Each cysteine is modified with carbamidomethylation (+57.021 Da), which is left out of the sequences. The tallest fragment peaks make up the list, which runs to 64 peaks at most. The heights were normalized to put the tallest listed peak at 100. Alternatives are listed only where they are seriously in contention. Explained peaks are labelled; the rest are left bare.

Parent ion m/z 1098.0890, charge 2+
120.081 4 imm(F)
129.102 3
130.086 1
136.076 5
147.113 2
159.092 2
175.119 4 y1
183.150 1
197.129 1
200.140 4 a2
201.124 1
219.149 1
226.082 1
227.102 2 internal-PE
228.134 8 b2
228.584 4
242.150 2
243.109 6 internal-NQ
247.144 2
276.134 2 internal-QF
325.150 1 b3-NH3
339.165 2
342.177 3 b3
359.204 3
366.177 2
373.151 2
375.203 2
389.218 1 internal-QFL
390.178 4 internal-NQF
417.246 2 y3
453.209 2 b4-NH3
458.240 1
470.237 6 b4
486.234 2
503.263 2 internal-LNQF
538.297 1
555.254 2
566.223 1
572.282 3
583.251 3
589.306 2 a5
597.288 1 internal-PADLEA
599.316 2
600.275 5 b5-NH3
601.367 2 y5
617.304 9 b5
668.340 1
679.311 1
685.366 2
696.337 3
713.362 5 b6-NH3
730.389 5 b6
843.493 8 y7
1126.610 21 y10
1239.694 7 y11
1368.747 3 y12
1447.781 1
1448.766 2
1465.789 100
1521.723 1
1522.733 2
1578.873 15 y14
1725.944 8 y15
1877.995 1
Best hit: NLNQFLPELPADLEAILER
Conf.: 99%
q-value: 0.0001
From protein: Centriolin (CNTRL, Q7Z7A1)
Order taken from the database: N1-L2, P10-D12, L13-E14, A15-I16, L17-E18

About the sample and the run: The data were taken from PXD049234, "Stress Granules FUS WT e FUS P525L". The sample derives from Homo sapiens. Digestion protease: trypsin. Data were collected with HCD fragmentation on Orbitrap Exploris 480.